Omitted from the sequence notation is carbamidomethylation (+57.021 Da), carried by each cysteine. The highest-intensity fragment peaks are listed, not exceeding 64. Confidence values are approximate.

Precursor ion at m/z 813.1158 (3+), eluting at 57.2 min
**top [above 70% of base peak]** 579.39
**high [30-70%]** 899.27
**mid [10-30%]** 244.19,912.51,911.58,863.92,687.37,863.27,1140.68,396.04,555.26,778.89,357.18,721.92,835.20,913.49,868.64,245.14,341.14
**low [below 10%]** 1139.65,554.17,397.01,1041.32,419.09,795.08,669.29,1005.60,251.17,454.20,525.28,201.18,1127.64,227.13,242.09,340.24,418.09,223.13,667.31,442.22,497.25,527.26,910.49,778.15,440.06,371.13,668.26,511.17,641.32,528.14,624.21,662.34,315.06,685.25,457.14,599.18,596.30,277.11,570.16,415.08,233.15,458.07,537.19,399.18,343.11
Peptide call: ALGDANVAGIIVADPLIIETCRR
Match confidence: 0.90
PTMs: only the fixed ones | Theoretical neutral mass: 2436.3159 Da | Mass error: +4.0 ppm | Protein's organism: Bacillus subtilis | Measured neutral mass: 2436.326 Da
Fragment ions: 579.39 [y9++] | 721.92 [y12++] | 778.89 [y13++] | 835.20 [y14++] | 863.92 [y15++] | 899.27 [y16++] | 1005.60 [y18++] | 1041.32 [y19++] | 242.09 [b3] | 357.18 [b4] | 641.32 [b7] | 1139.65 [y9-H2O] | 1140.68 [y9-NH3] | 525.28 [b6-NH3] | 624.21 [b7-NH3]

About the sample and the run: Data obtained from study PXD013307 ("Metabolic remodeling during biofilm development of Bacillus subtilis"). Sampled organism(s): Bacillus subtilis subsp. subtilis NCIB 3610 = ATCC 6051 = DSM 10. The sample: strain: NCIB 3610; material: pellicle biofilm cells; time: 28 h. The digest was prepared with trypsin. Peptide fragmentation: HCD. MS2 resolution: low (0.5 m/z tolerance).